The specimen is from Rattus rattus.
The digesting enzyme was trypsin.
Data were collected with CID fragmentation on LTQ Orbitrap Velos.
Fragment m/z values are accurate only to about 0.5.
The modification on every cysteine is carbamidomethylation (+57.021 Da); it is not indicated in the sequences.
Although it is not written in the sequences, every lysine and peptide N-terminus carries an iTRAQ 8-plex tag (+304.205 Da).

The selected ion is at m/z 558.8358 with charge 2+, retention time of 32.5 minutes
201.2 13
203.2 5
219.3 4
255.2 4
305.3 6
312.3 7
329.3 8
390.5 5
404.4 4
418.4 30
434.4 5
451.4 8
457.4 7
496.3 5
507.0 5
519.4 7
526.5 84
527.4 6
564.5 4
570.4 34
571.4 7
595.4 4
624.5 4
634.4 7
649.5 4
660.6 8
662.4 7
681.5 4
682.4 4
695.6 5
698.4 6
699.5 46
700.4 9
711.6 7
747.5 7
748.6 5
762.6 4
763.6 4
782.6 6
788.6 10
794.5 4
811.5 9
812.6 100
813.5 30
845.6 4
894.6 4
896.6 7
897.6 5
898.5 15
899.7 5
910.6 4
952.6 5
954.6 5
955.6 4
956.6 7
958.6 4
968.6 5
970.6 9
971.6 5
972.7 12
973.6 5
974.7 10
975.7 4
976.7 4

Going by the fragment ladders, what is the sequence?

With a charge of 2+, the precursor at m/z 558.8358 amounts to 1115.657 Da as a neutral molecule.

y series, C-terminal residue first, counted from water plus a proton (19.018):
y? 329.3: +310.3 = a gap consistent with F + Y, or M(+15.99) + Y
y? 457.4: +128.1 = Q
y? 570.4: +113.0 = L/I
y? 699.5: +129.1 = E
Difference between MH+ and the last y ion: 417.2 = L/I with the terminal +304.21

b series, N-terminal end first, starting from the mass of a proton (1.007):
b1 418.4: +417.4 = L/I with the terminal +304.21
b3 660.6: +242.2 = a gap consistent with E + L/I, or N + Q
b4 788.6: +128.0 = Q
b5 845.6: +57.0 = G
Last b -> MH+ - H2O (whole peptide): 253.1 = a gap consistent with P + R

Combined: LELQG{253.1}. These steps give only the mass of each gap. Read L as L or I.

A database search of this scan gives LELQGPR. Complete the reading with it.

PR weighs 253.154, for the gap of 253.1.
Calculated mass 1115.661 Da; observed 1115.657 Da.

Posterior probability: 95%
Peak annotations: y2-NH3 = 255.2; y3-NH3 = 312.3; y3 = 329.3; b1 = 418.4; y4 = 457.4; a2 = 519.4; y5 = 570.4; y5 isotope = 571.4; b3 = 660.6; y6-H2O = 681.5; y6 = 699.5; y6 isotope = 700.4; b4 = 788.6; b5 = 845.6